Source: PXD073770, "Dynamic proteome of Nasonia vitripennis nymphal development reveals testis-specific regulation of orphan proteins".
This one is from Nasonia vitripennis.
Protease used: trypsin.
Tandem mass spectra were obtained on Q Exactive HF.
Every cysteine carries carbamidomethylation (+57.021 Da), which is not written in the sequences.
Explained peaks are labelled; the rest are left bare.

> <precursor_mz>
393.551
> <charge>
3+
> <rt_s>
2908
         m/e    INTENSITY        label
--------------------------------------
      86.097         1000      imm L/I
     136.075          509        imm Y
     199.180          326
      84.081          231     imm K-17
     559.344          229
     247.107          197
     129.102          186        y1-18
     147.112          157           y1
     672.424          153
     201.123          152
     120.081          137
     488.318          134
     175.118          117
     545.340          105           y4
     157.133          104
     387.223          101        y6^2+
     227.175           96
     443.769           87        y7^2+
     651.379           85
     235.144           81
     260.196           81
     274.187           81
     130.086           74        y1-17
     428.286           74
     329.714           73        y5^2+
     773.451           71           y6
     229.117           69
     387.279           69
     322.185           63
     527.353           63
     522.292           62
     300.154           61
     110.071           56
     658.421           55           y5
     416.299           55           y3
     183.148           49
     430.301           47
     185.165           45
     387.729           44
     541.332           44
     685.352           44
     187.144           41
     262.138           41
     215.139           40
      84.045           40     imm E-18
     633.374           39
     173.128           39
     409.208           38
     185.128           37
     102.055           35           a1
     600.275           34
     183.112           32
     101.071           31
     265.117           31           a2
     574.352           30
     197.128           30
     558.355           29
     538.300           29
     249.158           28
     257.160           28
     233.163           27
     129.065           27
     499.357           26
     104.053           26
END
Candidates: {"EYLDLEIRK": 0.98}
Mods: none; Formula: C53H87N13O17; Theoretical neutral mass: 1177.6343 Da; Share of listed intensity explained: 45%; Neutral mass: 1177.631 Da
Probable second peptide in the scan: KLSVVYTIVR (3+, m/z 393.25): 175.118 -> y1, 274.187 -> y2, 428.286 -> b4, 488.318 -> y4, 527.353 -> b5, 651.379 -> y5